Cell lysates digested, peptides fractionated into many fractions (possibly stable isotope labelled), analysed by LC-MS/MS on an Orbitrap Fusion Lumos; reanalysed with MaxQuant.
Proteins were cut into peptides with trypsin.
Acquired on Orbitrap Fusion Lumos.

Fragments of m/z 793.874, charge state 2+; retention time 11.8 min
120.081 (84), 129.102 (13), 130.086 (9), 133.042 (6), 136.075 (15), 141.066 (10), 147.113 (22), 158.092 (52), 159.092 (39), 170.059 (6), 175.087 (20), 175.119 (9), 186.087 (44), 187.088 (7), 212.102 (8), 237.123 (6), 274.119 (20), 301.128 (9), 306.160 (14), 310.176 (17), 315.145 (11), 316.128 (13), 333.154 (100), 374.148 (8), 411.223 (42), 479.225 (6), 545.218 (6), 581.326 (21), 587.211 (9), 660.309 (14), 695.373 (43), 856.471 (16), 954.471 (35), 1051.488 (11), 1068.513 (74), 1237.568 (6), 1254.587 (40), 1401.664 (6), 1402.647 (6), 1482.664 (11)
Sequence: NAFWNC[Carbamidomethyl]VNGITYK (confidence 0.99)
Mods: carbamidomethylation on C6
Formula: C72H103N19O20S
Calculated monoisotopic mass: 1585.7347 Da
Intensity explained: 81%
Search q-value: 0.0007
Peaks accounted for: 120.08 -> Imm-F, 129.10 -> y1-H2O, 130.09 -> y1-NH3, 133.04 -> Imm-C(cam), 136.08 -> Imm-Y, 147.11 -> y1, 158.09 -> a2, 159.09 -> Imm-W, 186.09 -> b2, 301.13 -> internal WN, 310.18 -> y2, 315.15 -> b3-H2O, 316.13 -> b3-NH3, 333.15 -> b3, 374.15 -> internal NC[Carbamidomethyl]V, 411.22 -> y3, 581.33 -> y5, 695.37 -> y6, 954.47 -> y8, 1051.49 -> y9-NH3, 1068.51 -> y9, 1237.57 -> y10-NH3, 1254.59 -> y10, 1401.66 -> y11